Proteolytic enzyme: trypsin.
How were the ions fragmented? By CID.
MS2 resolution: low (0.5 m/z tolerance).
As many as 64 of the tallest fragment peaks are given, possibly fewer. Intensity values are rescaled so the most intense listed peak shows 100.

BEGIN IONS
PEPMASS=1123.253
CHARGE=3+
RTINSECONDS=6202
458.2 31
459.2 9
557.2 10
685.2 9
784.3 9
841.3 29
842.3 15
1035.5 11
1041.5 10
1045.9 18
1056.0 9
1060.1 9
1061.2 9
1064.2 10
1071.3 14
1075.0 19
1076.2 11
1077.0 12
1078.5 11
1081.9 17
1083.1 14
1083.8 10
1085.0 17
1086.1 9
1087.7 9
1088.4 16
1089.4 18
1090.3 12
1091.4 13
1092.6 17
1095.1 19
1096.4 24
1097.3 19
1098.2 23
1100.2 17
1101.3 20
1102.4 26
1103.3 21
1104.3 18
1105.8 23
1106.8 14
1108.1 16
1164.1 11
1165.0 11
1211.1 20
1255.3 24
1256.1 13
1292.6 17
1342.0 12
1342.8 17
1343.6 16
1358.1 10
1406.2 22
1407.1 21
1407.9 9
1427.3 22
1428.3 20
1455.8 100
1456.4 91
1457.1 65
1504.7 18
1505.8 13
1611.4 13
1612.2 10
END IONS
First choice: (cam)-ASLDRPFTDLESAFYSIVGLSSLGVQVPDVK (prob. 40%)
Measured neutral mass: 3366.737 Da
Peaks accounted for:
b27++: 1455.8
y4: 458.2
y8: 841.3
b23-H2O++: 1255.3
y21++: 1098.2
b26++: 1406.2
b28++: 1504.7
b24++: 1292.6
y8 M+1: 842.3
b30++ or y30-H2O++: 1611.4
b21++: 1164.1
b18++: 1035.5
y5: 557.2
b19++: 1064.2
y10: 1041.5
y7: 784.3
y6: 685.2
y4 M+1: 459.2